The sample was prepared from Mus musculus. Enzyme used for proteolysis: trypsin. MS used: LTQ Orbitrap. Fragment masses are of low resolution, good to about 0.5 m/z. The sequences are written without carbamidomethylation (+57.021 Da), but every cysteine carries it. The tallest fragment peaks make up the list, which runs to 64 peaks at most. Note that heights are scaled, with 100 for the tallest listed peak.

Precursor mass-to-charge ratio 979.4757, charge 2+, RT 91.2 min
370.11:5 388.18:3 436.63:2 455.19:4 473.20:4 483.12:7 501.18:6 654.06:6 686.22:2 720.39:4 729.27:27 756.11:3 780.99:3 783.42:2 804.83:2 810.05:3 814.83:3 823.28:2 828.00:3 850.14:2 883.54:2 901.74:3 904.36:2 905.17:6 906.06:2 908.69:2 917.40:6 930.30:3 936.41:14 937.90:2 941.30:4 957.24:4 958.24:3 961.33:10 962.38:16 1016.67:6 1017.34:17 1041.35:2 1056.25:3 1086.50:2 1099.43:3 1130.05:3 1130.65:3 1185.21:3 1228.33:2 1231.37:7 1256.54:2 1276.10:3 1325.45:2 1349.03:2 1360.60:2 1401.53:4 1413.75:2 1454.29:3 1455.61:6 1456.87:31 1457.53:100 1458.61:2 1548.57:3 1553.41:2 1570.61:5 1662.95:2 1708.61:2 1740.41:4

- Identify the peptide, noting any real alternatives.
  - EEEIPETISFEMLDAAK[Label:13C(6)], probability 0.99

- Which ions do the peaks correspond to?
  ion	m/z
a4	473.20
b4-H2O	483.12
b4	501.18
y6	654.06
y13²⁺	729.27
y8	930.30
b8	941.30
y9	1017.34
y11	1231.37
y13	1457.53
y13 iso1	1458.61
b13	1548.57
y14	1570.61

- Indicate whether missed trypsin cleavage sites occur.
  Count: 0.